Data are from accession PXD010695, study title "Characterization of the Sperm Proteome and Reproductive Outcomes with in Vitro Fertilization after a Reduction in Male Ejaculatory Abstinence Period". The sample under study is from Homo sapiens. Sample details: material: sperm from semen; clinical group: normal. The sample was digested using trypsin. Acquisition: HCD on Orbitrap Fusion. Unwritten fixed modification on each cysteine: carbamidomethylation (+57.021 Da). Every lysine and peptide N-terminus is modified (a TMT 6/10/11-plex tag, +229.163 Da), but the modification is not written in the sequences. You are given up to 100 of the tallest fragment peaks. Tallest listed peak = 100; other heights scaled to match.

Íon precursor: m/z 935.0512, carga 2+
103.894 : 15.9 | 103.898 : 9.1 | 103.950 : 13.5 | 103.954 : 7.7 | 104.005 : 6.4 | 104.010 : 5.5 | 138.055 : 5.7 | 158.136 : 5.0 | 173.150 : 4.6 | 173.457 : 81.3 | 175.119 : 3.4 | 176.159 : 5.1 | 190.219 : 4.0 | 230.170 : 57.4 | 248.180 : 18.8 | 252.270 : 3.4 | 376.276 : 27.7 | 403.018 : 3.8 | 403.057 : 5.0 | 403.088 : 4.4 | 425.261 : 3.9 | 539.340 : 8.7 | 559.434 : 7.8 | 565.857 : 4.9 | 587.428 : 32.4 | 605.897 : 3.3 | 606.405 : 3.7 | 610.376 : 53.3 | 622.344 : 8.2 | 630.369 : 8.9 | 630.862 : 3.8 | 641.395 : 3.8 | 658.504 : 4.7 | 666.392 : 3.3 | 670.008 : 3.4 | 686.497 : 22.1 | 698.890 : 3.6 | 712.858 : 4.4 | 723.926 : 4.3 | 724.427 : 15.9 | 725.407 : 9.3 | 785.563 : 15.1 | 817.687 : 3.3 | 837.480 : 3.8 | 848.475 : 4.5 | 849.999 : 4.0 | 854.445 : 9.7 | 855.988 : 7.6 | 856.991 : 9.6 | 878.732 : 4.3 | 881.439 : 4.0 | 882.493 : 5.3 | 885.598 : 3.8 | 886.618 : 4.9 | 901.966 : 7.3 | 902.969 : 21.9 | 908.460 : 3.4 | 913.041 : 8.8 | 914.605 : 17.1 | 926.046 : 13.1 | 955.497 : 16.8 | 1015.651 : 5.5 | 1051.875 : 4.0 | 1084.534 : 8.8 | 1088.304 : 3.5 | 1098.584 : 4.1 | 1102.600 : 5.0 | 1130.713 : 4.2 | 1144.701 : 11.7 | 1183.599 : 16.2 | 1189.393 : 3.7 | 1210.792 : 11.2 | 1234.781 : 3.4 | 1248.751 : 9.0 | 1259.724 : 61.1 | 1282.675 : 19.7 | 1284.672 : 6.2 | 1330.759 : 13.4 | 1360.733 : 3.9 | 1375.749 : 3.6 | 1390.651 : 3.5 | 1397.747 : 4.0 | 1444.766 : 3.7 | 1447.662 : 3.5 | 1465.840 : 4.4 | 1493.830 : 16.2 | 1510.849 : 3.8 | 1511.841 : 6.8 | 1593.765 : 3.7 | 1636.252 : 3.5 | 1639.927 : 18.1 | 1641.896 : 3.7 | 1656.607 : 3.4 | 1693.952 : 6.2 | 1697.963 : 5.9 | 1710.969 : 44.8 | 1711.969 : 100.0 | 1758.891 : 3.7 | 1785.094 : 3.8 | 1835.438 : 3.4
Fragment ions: 376.276 (y1 +K), 539.340 (y2 +Y), 610.376 (y3 +A), 725.407 (y4 +D), 854.445 (y5 +E), 955.497 (y6 +T), 1084.534 (y7 +E), 1183.599 (y8 +V), 1282.675 (y9 +V), 587.428 (b1 +K), 686.497 (b2 +V), 785.563 (b3 +V), 914.605 (b4 +E), 1015.651 (b5 +T), 1144.701 (b6 +E), 1259.724 (b7 +D), 630.369 (b7^2+), 1330.759 (b8 +A), 1493.830 (b9 +Y), 559.434 (a1), 658.504 (a2), 886.618 (a4), 926.046 (precursor-H2O^2+), 230.170 (intact tag)
Candidate: KVVETEDAYK - almost certain, 99%
Chemical formula: C76[13C]12H144N15[15N]3O25
Precursor mass error: +0.8 ppm
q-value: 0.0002
Source protein: Ras-related protein Rab-35 (RAB35, Q15286)
Position in protein: 128-137
Species: Homo sapiens
Residues the ladder does not order: none